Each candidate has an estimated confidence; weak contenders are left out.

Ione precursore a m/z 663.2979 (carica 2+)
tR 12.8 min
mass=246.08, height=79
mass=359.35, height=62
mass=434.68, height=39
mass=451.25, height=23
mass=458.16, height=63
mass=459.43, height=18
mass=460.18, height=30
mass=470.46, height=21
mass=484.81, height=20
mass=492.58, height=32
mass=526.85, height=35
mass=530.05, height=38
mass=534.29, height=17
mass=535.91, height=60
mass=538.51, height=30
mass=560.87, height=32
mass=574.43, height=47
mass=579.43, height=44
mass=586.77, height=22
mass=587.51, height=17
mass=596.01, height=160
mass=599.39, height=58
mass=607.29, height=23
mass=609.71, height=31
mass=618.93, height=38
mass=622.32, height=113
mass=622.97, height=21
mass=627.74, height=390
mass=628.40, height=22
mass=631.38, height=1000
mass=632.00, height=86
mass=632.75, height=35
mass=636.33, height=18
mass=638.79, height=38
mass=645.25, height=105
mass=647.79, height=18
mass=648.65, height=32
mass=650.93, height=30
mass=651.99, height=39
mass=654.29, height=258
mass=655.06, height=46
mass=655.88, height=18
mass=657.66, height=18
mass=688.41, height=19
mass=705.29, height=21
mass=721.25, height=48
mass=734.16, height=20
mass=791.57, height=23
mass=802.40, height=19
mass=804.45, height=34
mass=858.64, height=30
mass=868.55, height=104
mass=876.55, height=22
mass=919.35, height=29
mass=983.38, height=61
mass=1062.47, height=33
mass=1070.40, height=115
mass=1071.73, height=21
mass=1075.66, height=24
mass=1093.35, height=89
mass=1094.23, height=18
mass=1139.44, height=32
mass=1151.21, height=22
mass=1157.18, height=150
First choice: APSSDM[+15.9949]M[+15.9949]NTLAR, probability 0.99
Formula: C51H88N16O21S2
Calculated mass: 1324.5751 Da
Error: +4.6 ppm
Matched intensity: 36%
Backbone bonds with an ion: 10 of 11
Precursor neutral mass: 1324.581 Da
Order not shown by the fragments: A11-R12
Identified fragments:
mass=246.08, height=79 y(2)
mass=359.35, height=62 y(3)
mass=434.68, height=39 y(7) 2+
mass=451.25, height=23 ?
mass=458.16, height=63 b(5)
mass=459.43, height=18 ?
mass=460.18, height=30 y(4)
mass=470.46, height=21 ?
mass=484.81, height=20 ?
mass=492.58, height=32 ?
mass=526.85, height=35 ?
mass=530.05, height=38 ?
mass=534.29, height=17 ?
mass=535.91, height=60 ?
mass=538.51, height=30 ?
mass=560.87, height=32 ?
mass=574.43, height=47 y(5)
mass=579.43, height=44 ?
mass=586.77, height=22 ?
mass=587.51, height=17 ?
mass=596.01, height=160 ?
mass=599.39, height=58 ?
mass=607.29, height=23 ?
mass=609.71, height=31 ?
mass=618.93, height=38 ?
mass=622.32, height=113 ?
mass=622.97, height=21 ?
mass=627.74, height=390 y(11) 2+
mass=628.40, height=22 ?
mass=631.38, height=1000 ?
mass=632.00, height=86 ?
mass=632.75, height=35 ?
mass=636.33, height=18 ?
mass=638.79, height=38 ?
mass=645.25, height=105 ?
mass=647.79, height=18 ?
mass=648.65, height=32 ?
mass=650.93, height=30 ?
mass=651.99, height=39 ?
mass=654.29, height=258 p-H2O 2+
mass=655.06, height=46 ?
mass=655.88, height=18 ?
mass=657.66, height=18 ?
mass=688.41, height=19 ?
mass=705.29, height=21 ?
mass=721.25, height=48 y(6)
mass=734.16, height=20 b(7)-H2O
mass=791.57, height=23 ?
mass=802.40, height=19 ?
mass=804.45, height=34 ?
mass=858.64, height=30 ?
mass=868.55, height=104 y(7)
mass=876.55, height=22 ?
mass=919.35, height=29 ?
mass=983.38, height=61 y(8)
mass=1062.47, height=33 b(10)-H2O
mass=1070.40, height=115 y(9)
mass=1071.73, height=21 ?
mass=1075.66, height=24 ?
mass=1093.35, height=89 ?
mass=1094.23, height=18 ?
mass=1139.44, height=32 y(10)-H2O
mass=1151.21, height=22 ?
mass=1157.18, height=150 y(10)

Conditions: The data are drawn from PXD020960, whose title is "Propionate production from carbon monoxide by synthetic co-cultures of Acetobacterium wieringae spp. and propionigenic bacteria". Species listed for the study: Acetobacterium wieringae and Anaerotignum neopropionicum DSM 3847. Digestion protease: trypsin. Instrument: LTQ Orbitrap; fragmentation: CID. The fragment scans are low resolution (about ±0.5 m/z).